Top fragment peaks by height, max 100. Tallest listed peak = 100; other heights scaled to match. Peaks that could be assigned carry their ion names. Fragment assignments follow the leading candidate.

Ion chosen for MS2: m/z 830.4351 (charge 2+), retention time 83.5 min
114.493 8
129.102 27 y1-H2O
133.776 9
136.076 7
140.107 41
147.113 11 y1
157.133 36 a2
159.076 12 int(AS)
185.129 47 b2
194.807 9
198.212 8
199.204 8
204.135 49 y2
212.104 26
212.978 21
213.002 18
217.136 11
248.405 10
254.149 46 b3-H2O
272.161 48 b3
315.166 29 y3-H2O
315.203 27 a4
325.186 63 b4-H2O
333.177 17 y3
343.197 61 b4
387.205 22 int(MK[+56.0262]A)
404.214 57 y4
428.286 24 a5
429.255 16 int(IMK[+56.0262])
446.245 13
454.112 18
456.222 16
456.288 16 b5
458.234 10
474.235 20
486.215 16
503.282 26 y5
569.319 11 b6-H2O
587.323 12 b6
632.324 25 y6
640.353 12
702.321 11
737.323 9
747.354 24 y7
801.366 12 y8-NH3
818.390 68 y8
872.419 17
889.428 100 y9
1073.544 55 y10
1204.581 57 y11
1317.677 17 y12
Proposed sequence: IASAIMK[+56.0262]AADEVAEGK
How sure: high, 90%
Elemental formula: C71H122N18O25S | Precursor error: +0.4 ppm | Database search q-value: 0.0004 | Observed mass: 1658.856 Da

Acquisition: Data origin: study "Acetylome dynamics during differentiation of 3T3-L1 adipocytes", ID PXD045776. The sample derives from Mus musculus. Sample conditions: strain: 3T3-L1; material: differentiating adipocyte cells; extract: acetyl-lysine peptide immunoaffinity enrichment. The digestion used trypsin. Spectra from Q Exactive HF.